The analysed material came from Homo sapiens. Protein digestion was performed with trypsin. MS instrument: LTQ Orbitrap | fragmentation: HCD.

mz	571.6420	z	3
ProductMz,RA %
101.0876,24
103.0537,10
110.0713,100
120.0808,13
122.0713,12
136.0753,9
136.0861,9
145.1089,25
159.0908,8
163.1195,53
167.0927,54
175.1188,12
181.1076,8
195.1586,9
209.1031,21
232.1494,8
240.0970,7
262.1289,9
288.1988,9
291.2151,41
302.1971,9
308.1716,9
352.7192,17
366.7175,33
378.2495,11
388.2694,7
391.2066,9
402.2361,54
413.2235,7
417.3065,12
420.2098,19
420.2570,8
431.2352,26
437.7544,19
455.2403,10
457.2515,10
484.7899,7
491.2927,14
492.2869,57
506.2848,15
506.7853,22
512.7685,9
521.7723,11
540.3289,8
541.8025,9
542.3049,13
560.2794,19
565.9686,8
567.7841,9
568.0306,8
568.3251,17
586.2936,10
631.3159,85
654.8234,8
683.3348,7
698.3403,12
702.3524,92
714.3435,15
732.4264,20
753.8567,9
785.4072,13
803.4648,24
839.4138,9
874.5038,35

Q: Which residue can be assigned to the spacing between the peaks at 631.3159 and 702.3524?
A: The distance between the peaks is 71.0365, which fits the residue mass of alanine (A), 71.0371.

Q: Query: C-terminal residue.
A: R = arginine.

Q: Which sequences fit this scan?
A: (itraq4)-K(itraq4)WEAAHAAEQQR, very strong, 99%

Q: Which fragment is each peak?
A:
y1 175.1188
y3 431.2352
y4 560.2794
y5 631.3159
y6 702.3524
y7 839.4138
y7^2 420.2098
b1 417.3065
b2^2 302.1971
b3 732.4264
b3^2 366.7175
b4 803.4648
b4^2 402.2361
b5 874.5038
b5^2 437.7544
b6^2 506.2848
b7^2 541.8025
y3-18 413.2235
prec-17^3 565.9686
int AH-28 181.1076
int AH 209.1031
imm. H 110.0713
imm. W 159.0908
cleaved tag 145.1089

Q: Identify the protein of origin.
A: Isoform 2 of HLA class I histocompatibility antigen, A alpha chain (HLA-A, P04439-2), residues 170 to 181.

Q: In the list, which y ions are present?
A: y1, y3, y4, y5, y6 and y7.

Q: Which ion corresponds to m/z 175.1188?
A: The peak at m/z 175.1188 comes from y1, that is, the last residue (R), charge 1+.